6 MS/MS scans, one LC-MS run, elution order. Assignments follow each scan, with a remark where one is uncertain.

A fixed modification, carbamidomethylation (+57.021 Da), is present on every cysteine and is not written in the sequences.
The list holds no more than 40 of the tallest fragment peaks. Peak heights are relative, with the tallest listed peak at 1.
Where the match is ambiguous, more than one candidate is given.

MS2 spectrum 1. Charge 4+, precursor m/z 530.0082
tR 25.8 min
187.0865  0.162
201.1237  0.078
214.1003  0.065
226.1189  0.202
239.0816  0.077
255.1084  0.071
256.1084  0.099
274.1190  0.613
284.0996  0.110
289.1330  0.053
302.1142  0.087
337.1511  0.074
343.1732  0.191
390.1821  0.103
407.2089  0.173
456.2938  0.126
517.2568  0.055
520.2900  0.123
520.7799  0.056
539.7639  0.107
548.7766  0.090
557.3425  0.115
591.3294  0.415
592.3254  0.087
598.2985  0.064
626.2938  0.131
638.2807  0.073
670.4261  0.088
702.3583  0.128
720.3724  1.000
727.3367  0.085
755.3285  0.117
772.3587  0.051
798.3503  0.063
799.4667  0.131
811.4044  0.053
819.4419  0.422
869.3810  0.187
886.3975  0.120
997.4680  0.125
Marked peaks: 407.2089 [y3] | 520.2900 [y4] | 591.3294 [y5] | 720.3724 [y6] | 819.4419 [y7] | 302.1142 [b2] | 798.3503 [b7] | 289.1330 [y2-NH3] | 390.1821 [y3-NH3] | 702.3583 [y6-H2O] | 755.3285 [b13-NH3 2+] | 274.1190 [a2] | 343.1732 [int ADR]
Best match: DWADRPGEENKVEAITMR - fairly high, 90%
Formula: C89H141N27O31S | Measured neutral mass: 2116.004 Da

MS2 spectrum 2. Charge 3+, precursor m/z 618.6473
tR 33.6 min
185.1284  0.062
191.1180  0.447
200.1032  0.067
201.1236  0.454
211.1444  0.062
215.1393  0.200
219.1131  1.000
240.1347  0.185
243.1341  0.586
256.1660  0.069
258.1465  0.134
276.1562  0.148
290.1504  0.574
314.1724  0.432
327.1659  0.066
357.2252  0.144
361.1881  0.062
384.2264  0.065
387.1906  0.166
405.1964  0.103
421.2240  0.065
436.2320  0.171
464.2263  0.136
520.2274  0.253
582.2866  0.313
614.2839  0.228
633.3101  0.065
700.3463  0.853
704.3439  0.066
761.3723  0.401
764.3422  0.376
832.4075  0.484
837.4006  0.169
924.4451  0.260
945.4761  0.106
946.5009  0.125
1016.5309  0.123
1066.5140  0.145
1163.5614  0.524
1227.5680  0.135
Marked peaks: 421.2240 [y3] | 764.3422 [y6] | 1227.5680 [y11] | 614.2839 [y11 2+] | 201.1236 [b2] | 357.2252 [y3-CH4SO] | 700.3463 [y6-CH4SO] | 837.4006 [y7-CH4SO] | 1066.5140 [y10-CH4SO] | 1163.5614 [y11-CH4SO] | 582.2866 [y11-CH4SO 2+]
Best match: TVLEALPAASHPMDVM(+15.99)R - medium, 80%; else TVLEALPAASHPM(+15.99)DVMR - very low, 10%
The fragments leave the site open.
Measured neutral mass: 1852.920 Da
Apparently also in the isolation window: FAALAGAIDEEK (2+, m/z 617.82): 219.1131 [b2] | 276.1562 [y2] | 290.1504 [b3] | 405.1964 [y3] | 520.2274 [y4] | 633.3101 [y5] | 704.3439 [y6] | 761.3723 [y7] | 832.4075 [y8] | 1016.5309 [y10]

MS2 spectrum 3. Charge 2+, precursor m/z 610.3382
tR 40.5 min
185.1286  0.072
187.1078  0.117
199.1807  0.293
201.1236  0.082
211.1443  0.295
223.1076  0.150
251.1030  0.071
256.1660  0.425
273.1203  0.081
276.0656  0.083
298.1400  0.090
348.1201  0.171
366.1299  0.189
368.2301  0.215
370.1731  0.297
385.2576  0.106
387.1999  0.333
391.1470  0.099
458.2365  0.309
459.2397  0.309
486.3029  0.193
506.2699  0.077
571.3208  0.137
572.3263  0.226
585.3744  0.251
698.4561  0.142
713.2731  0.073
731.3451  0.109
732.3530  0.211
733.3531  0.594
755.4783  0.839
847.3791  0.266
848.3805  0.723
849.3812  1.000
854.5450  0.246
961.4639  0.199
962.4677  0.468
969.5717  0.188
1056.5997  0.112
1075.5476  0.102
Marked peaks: 385.2576 [y3] | 486.3029 [y4] | 585.3744 [y5] | 698.4561 [y6] | 755.4783 [y7] | 854.5450 [y8] | 969.5717 [y9] | 1056.5997 [y10] | 251.1030 [b2] | 366.1299 [b3] | 368.2301 [y3-NH3] | 348.1201 [b3-H2O] | 223.1076 [a2]
Best match: YSDVGLVTPLR - high, 99%
Formula: C55H90N14O17 | Measured neutral mass: 1218.662 Da

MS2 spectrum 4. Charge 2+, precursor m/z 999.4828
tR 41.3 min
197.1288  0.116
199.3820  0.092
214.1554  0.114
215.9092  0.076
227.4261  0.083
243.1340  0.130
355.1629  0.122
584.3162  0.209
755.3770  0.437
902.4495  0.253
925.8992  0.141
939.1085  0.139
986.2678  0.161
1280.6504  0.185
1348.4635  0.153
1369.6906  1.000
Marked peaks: 584.3162 [y5] | 755.3770 [y7] | 902.4495 [y8] | 1369.6906 [y12] | 243.1340 [b2] | 355.1629 [int PEQ]
Best match: IEEEGAPEQLFGNPQSPR - fairly high, 90%
Formula: C86H132N24O31 | Measured neutral mass: 1996.951 Da

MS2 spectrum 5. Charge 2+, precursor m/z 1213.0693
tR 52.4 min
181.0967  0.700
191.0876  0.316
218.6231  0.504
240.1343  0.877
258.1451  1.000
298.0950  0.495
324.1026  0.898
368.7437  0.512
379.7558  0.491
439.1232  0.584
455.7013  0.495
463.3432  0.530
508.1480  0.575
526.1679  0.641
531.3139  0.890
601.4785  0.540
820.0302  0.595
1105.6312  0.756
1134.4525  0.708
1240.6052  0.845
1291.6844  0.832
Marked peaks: 531.3139 [y5] | 1291.6844 [y12] | 324.1026 [b2] | 439.1232 [b3] | 526.1679 [b4] | 1134.4525 [b9] | 258.1451 [y2-H2O] | 508.1480 [b4-H2O] | 298.0950 [int CH]
Best match: YCDSVVCHINGYQGIQAALEK - fairly high, 90%
Formula: C104H161N29O34S2 | Measured neutral mass: 2424.124 Da

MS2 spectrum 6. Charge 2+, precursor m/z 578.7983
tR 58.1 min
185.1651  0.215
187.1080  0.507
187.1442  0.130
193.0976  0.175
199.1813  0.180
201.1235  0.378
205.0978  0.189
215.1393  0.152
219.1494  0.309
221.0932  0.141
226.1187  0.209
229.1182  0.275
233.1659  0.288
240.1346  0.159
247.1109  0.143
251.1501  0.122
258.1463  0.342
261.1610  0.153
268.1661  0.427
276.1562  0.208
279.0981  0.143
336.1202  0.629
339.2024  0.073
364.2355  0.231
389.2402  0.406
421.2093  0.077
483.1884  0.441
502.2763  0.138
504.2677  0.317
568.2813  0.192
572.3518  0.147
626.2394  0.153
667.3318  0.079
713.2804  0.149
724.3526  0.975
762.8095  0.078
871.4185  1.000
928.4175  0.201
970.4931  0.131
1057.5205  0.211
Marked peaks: 276.1562 [y2] | 389.2402 [y3] | 504.2677 [y4] | 667.3318 [y5] | 724.3526 [y6] | 871.4185 [y7] | 970.4931 [y8] | 1057.5205 [y9] | 187.1080 [b2] | 258.1463 [y2-H2O] | 268.1661 [b3-H2O] | 193.0976 [int GY-CO] | 201.1235 [int DL-CO] | 205.0978 [int FG] | 221.0932 [int GY] | 229.1182 [int DL] | 279.0981 [int YD] | 336.1202 [int GYD] | 483.1884 [int FGYD]
Best match: VSVFGYDLEK - high, 99%
Formula: C54H81N11O17 | Measured neutral mass: 1155.582 Da

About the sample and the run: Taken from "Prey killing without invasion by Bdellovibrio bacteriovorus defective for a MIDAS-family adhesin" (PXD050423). Urea denaturation, TCEP reduction, chloroacetamide alkylation, LysC and trypsin digestion, C18 stage-tip desalting; nanoLC (C18, 120 min gradient) on Q Exactive, DDA, HCD. Proteolysis: trypsin. Spectra were recorded on Q Exactive using HCD fragmentation.